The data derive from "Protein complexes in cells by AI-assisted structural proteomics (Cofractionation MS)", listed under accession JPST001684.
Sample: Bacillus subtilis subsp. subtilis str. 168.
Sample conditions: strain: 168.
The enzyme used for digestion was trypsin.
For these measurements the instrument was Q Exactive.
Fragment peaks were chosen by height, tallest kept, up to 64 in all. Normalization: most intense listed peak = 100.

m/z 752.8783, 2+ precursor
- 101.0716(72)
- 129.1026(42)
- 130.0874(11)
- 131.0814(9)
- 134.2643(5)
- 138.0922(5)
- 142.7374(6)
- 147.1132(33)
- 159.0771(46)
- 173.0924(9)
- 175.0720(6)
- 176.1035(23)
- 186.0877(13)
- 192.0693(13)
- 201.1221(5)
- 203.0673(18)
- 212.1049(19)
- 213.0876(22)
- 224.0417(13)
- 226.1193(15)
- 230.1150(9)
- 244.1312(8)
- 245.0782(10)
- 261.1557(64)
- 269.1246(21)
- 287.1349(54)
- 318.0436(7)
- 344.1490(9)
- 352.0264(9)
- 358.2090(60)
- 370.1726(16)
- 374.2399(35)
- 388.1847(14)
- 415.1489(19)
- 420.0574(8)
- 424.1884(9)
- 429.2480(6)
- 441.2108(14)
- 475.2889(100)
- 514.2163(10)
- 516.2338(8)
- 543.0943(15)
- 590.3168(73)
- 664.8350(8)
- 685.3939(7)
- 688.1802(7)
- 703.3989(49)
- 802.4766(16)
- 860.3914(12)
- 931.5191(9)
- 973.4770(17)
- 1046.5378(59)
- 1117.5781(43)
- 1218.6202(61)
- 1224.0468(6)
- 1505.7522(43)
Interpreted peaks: Q immonium = 101.0716, y1-H2O = 129.1026, y1-NH3 = 130.0874, a2 = 131.0814, y1 = 147.1132, b2 = 159.0771, int(TA) = 173.0924, int(GQ) = 186.0877, int(QT-H2O) = 212.1049, int(QT) = 230.1150, y2-NH3 = 244.1312, int(DE) = 245.0782, y2 = 261.1557, b3-H2O = 269.1246, b3 = 287.1349, int(DEV) = 344.1490, b4-H2O = 370.1726, y3 = 374.2399, b4 = 388.1847, b5-H2O = 441.2108, y4 = 475.2889, y5 = 590.3168, y12-H2O^2 = 664.8350, y6-H2O = 685.3939, y6 = 703.3989, y7 = 802.4766, y8 = 931.5191, y9 = 1046.5378, y10 = 1117.5781, y11 = 1218.6202
Putative peptide: TGQTADEVLN[Deamidated]TLNK [confident]
Modified residues: deamidation on N10
Molecular formula: C62H105N17O26
Monoisotopic mass: 1503.7417 Da
Error: +0.3 ppm
Matched intensity: 72%
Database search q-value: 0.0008
Order not fixed by the main ion series: T1-G2